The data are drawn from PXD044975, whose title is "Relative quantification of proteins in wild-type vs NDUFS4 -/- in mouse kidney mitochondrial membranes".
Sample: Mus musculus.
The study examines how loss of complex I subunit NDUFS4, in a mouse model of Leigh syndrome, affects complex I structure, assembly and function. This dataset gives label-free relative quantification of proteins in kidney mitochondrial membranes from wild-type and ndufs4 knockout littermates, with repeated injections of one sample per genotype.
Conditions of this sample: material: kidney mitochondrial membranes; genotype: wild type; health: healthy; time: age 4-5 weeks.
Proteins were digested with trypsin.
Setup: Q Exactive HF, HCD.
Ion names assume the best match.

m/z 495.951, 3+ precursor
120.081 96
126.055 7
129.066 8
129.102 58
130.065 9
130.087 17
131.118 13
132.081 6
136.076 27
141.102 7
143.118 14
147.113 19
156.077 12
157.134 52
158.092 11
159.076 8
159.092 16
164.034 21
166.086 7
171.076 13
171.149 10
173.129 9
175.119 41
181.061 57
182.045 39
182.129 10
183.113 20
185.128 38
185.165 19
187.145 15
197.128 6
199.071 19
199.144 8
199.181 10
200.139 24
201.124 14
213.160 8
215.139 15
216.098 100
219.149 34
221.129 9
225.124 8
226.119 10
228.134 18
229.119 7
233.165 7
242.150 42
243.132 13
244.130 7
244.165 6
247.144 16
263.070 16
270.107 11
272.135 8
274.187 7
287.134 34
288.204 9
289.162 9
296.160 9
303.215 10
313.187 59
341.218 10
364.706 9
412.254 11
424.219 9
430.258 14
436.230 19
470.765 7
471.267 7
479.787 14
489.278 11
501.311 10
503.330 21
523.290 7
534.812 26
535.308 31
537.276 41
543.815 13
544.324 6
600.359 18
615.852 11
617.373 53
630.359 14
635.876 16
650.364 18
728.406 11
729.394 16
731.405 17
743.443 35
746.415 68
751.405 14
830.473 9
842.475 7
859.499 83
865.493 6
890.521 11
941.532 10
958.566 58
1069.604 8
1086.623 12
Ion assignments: [(147.113, "y(1)+"), (303.215, "y(2)+"), (503.330, "y(4)+"), (617.373, "y(5)+"), (746.415, "y(6)+"), (859.499, "y(7)+"), (430.258, "y(7)++"), (958.566, "y(8)+"), (479.787, "y(8)++"), (1086.623, "y(9)+"), (543.815, "y(9)++"), (600.359, "y(10)++"), (635.876, "y(11)++"), (216.098, "b(2)+"), (287.134, "b(3)+"), (129.102, "y(1)-H2O+"), (130.087, "y(1)-NH3+"), (200.139, "y(3)-NH3++"), (728.406, "y(6)-H2O+"), (729.394, "y(6)-NH3+"), (364.706, "y(6)-H2O++"), (842.475, "y(7)-NH3+"), (941.532, "y(8)-NH3+"), (1069.604, "y(9)-NH3+"), (534.812, "y(9)-H2O++"), (535.308, "y(9)-NH3++"), (199.071, "b(2)-NH3+"), (270.107, "b(3)-NH3+"), (313.187, "int. QAL"), (341.218, "int. LQV"), (412.254, "int. ALQV"), (471.267, "int. NSLR")]
First choice: SQALQVLENSLRK - 0.99
Mods: none
Formula: C63H112N20O21
Calculated mass: 1484.8311 Da
Share of listed intensity explained: 43%
Bond coverage: 10 of 12
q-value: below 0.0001
From protein: Glycine N-acyltransferase-like protein Keg1 (Keg1, Q9DCY0)
Protein positions: 7-19
Protein's organism: Mus musculus